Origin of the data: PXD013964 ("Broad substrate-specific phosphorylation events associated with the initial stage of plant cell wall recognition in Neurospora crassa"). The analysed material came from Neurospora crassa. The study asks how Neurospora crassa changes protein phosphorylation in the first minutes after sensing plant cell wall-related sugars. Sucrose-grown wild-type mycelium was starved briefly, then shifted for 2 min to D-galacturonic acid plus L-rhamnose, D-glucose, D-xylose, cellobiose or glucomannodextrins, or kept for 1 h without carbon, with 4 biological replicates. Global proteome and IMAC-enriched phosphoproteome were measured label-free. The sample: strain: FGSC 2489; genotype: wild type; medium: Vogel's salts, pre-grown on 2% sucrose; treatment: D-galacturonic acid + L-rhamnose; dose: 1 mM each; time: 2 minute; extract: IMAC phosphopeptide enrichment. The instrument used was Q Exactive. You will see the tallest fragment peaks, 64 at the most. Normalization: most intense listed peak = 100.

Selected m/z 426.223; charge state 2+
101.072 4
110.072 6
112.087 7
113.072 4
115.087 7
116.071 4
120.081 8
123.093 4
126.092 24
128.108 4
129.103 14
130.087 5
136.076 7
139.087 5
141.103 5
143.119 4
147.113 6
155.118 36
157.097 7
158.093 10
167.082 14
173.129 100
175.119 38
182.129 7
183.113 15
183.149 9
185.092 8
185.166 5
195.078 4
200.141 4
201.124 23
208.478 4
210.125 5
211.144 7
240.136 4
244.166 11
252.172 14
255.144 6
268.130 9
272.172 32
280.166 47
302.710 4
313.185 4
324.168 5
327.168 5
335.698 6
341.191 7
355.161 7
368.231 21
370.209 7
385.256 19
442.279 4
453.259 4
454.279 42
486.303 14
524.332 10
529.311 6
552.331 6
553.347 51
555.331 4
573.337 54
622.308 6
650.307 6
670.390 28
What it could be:
* LSVS[Phospho]LPR, probability 0.99
Modifications: phosphorylation on S4; Chemical formula: C34H63N10O13P; Backbone bonds with an ion: 4 of 6; Measured neutral mass: 850.431 Da
Fragment matches: 175.119 -> y1 | 272.172 -> y2 | 385.256 -> y3 | 201.124 -> b2 | 158.093 -> y1-NH3 | 255.144 -> y2-NH3 | 368.231 -> y3-NH3 | 454.279 -> y4-H3PO4 | 553.347 -> y5-H3PO4 | 183.113 -> b2-H2O | 173.129 -> a2 | 183.149 -> internal LP-CO | 211.144 -> internal LP | 112.087 -> immonium R-NH3